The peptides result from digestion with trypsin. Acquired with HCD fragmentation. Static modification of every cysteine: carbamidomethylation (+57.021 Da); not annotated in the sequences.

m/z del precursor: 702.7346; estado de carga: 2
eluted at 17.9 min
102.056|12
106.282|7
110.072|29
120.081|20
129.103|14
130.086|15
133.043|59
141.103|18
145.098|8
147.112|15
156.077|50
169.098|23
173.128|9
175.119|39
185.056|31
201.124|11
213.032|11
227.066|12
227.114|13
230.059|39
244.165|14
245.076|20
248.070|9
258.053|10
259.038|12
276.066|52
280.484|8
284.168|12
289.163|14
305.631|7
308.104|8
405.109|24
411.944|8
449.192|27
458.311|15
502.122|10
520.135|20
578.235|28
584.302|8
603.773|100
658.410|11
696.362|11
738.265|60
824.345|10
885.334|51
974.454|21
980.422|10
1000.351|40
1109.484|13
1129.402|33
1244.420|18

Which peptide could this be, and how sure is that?
1. CDEDFCECNR - 0.99

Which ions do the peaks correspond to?
mz,ion
102.056,imm(E)
120.081,imm(F)
133.043,a1
175.119,y1
227.066,int DE-H2O
245.076,int DE
248.070,a2
258.053,b2-H2O
276.066,b2
289.163,y2
308.104,int FC
405.109,b3
449.192,y3
502.122,b4-H2O
520.135,b4
578.235,y4
738.265,y5
885.334,y6
1000.351,y7
1129.402,y8
1244.420,y9